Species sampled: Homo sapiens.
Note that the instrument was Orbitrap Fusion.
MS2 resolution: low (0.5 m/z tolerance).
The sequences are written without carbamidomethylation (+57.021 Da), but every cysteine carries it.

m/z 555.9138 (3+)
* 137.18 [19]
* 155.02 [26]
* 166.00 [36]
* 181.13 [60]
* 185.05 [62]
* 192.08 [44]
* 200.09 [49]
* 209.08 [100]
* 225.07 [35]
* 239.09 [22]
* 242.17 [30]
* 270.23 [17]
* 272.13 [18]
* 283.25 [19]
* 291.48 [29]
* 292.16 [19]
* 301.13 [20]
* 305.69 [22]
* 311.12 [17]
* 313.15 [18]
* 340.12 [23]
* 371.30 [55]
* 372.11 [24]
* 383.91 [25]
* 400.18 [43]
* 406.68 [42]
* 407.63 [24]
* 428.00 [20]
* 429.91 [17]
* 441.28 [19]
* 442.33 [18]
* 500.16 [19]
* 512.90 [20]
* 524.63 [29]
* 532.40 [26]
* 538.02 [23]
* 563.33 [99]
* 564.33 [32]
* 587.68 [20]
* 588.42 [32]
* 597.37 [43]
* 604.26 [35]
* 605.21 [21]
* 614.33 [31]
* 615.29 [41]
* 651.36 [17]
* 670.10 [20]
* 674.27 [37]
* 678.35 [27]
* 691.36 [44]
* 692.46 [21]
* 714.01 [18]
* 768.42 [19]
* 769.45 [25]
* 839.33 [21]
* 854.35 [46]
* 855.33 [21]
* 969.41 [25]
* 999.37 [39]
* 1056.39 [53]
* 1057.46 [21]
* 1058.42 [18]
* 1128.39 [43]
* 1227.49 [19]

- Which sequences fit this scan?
  * AHYTHSDYQYSQR(+10.01) (99%)

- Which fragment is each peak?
  185.05 -> y1 +R(+10.01), 313.15 -> y2 +Q, 400.18 -> y3 +S, 563.33 -> y4 +Y, 691.36 -> y5 +Q, 854.35 -> y6 +Y, 428.00 -> y6^2+, 969.41 -> y7 +D, 1056.39 -> y8 +S, 597.37 -> y9^2+ +H, 532.40 -> y12^3+ +HYT, 209.08 -> b2 +AH, 305.69 -> b5^2+ +YTH, 406.68 -> b7^2+ +SD, 674.27 -> y5-NH3, 340.12 -> b6-H2O^2+, 181.13 -> a2, 564.33 -> y4 isotope, 692.46 -> y5 isotope, 855.33 -> y6 isotope, 1057.46 -> y8 isotope